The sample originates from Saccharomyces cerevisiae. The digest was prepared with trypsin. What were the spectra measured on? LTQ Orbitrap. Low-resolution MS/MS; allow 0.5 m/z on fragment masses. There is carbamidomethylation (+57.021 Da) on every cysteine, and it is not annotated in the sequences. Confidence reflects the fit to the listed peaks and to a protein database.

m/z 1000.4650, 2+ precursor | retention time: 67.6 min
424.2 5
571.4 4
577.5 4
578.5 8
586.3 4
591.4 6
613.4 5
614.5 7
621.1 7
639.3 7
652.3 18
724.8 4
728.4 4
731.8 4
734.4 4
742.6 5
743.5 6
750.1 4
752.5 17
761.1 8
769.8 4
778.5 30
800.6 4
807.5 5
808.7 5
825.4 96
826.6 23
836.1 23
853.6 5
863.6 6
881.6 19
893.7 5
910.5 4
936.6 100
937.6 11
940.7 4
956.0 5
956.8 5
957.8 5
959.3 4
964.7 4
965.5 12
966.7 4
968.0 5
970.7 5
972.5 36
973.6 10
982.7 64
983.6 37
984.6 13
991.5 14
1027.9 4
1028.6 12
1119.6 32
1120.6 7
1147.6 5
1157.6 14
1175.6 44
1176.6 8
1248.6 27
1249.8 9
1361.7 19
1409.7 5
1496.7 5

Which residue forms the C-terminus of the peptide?
R (arginine).

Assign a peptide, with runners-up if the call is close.
LTDDGHLEFFPHSSANGR, near certain, 99%

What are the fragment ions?
y6 591.4 | y7 728.4 | y8 825.4 | y9 972.5 | y10 1119.6 | y11 1248.6 | y12 1361.7 | y13 2+ 750.1 | y14 2+ 778.5 | y15 2+ 836.1 | b6 639.3 | b7 752.5 | b8 881.6 | b9 1028.6 | b10 1175.6 | b12 1409.7 | b13 1496.7 | y8-H2O 807.5 | b7-H2O 734.4 | b10-H2O 1157.6 | a8 853.6 | a10 1147.6 | precursor-H2O 2+ 991.5 | y8 isotope 826.6 | y9 isotope 973.6 | y10 isotope 1120.6 | b10 isotope 1176.6 | y11 isotope 1249.8

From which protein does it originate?
Eukaryotic translation initiation factor 4E (CDC33, P07260), residues 188 to 205.

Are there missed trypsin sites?
Missed sites: 0.

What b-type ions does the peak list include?
b6, b7, b8, b9, b10, b12 and b13.

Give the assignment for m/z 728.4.
m/z 728.4 represents y7, namely the last 7 residues (HSSANGR), charge 1+.